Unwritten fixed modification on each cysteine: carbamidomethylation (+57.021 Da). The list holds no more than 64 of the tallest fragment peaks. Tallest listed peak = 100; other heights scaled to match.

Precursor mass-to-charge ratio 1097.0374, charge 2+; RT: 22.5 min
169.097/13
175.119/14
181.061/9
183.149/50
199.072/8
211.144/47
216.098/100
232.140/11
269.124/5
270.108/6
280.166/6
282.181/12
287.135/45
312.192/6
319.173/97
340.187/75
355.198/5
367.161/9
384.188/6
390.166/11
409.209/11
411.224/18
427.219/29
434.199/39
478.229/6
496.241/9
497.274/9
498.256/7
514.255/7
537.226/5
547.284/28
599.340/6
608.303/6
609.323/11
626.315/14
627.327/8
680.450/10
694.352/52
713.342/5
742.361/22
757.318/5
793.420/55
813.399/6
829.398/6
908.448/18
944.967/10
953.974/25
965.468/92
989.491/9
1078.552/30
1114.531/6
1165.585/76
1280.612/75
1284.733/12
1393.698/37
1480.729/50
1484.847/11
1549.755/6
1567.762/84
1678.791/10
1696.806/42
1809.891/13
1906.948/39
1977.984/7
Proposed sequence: SQAPLESSLDSLGDVFLDSGR (99%)
Modified residues: none
Theoretical neutral mass: 2192.0597 Da
Matched intensity: 88%
Cleavages seen: 19 of 20
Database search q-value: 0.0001
Protein's organism: Homo sapiens
Order taken from the database: S1-Q2
Annotation:
169.097/13 <internal-AP>
175.119/14 <y1>
181.061/9 <n/a>
183.149/50 <internal-PL-CO>
199.072/8 <b2-NH3>
211.144/47 <internal-PL>
216.098/100 <b2>
232.140/11 <y2>
269.124/5 <b3-H2O>
270.108/6 <b3-NH3>
280.166/6 <n/a>
282.181/12 <internal-APL>
287.135/45 <b3>
312.192/6 <n/a>
319.173/97 <y3>
340.187/75 <internal-PLE>
355.198/5 <n/a>
367.161/9 <b4-NH3>
384.188/6 <b4>
390.166/11 <n/a>
409.209/11 <n/a>
411.224/18 <internal-APLE>
427.219/29 <internal-PLES>
434.199/39 <y4>
478.229/6 <n/a>
496.241/9 <n/a>
497.274/9 <b5>
498.256/7 <n/a>
514.255/7 <n/a>
537.226/5 <n/a>
547.284/28 <y5>
599.340/6 <n/a>
608.303/6 <b6-H2O>
609.323/11 <n/a>
626.315/14 <b6>
627.327/8 <n/a>
680.450/10 <n/a>
694.352/52 <y6>
713.342/5 <b7>
742.361/22 <n/a>
757.318/5 <n/a>
793.420/55 <y7>
813.399/6 <n/a>
829.398/6 <n/a>
908.448/18 <y8>
944.967/10 <y18-H2O^2+>
953.974/25 <y18^2+>
965.468/92 <y9>
989.491/9 <y19^2+>
1078.552/30 <y10>
1114.531/6 <n/a>
1165.585/76 <y11>
1280.612/75 <y12>
1284.733/12 <n/a>
1393.698/37 <y13>
1480.729/50 <y14>
1484.847/11 <n/a>
1549.755/6 <y15-H2O>
1567.762/84 <y15>
1678.791/10 <y16-H2O>
1696.806/42 <y16>
1809.891/13 <y17>
1906.948/39 <y18>
1977.984/7 <y19>

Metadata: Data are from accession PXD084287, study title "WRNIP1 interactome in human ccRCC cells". Derived from Homo sapiens. WRNIP1 was immunoprecipitated from human clear cell renal cell carcinoma 786-O cells, treated with the proteasome inhibitor MG132, to identify its binding partners by mass spectrometry. Peptides were generated by digestion with trypsin. Instrument = Q Exactive HF; fragmentation = HCD.